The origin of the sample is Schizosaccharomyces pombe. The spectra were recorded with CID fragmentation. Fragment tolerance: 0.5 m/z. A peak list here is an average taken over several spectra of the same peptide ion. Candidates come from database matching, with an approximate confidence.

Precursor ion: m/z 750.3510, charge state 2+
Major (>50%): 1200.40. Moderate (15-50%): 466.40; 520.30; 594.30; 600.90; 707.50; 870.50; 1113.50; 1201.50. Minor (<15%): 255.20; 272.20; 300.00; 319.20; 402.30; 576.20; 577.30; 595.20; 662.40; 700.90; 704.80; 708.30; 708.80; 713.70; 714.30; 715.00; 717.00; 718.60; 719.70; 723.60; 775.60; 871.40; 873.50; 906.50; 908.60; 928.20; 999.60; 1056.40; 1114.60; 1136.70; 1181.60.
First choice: WISGGEYIQM[+15.9949]SGR [99%]
Modifications: oxidation on M10
Theoretical neutral mass: 1498.6875 Da
Backbone bonds with an ion: 9 of 12
Source protein: ATP-dependent RNA helicase mtr4 (mtr4, O14232)
Protein positions: 579-591
Taxon: Schizosaccharomyces pombe
Residues the ladder does not order: W1-I2, S11-R13
Explained peaks: a2 (272.20); b2 (300.00); y3 (319.20); y4 (466.40); y5-H2O (576.20); y5-NH3 (577.30); y5 (594.30); y5 iso1 (595.20); y11++ (600.90); y6 (707.50); y7 (870.50); y7 iso1 (871.40); b8 (906.50); y8 (999.60); y9 (1056.40); y10 (1113.50); y10 iso1 (1114.60); b10 (1181.60); y11 (1200.40); y11 iso1 (1201.50)